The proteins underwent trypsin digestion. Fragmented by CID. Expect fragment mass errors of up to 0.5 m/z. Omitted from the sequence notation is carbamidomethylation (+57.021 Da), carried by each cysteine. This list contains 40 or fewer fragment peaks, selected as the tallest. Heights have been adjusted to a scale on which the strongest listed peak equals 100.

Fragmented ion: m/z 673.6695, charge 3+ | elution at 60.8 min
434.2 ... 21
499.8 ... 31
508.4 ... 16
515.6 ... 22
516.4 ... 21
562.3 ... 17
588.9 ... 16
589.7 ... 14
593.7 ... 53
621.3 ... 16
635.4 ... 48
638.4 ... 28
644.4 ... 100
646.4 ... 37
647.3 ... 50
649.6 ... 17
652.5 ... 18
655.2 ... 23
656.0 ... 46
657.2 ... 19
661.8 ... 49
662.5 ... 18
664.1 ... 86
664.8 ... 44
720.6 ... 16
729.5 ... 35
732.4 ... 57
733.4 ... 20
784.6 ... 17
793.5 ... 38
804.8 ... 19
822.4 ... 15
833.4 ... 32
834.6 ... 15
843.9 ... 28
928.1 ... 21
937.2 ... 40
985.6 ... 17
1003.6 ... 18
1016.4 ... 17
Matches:
* N(+0.98)GYHGGSAGTIGLTGLQTWK, likely
Neutral mass: 2017.987 Da
Marked peaks: y3 = 434.2, y4 = 562.3, b13^2+ = 593.7, y19^3+ or b14-H2O^2+ = 635.4, b14^2+ = 644.4, b16^2+ = 729.5, y6 = 732.4, y6 M+1 = 733.4, b17-H2O^2+ = 784.6, b17^2+ = 793.5, y7 = 833.4, b18^2+ = 843.9, b19-H2O^2+ = 928.1, b19^2+ = 937.2, y9-H2O = 985.6, y9 = 1003.6, b11 = 1016.4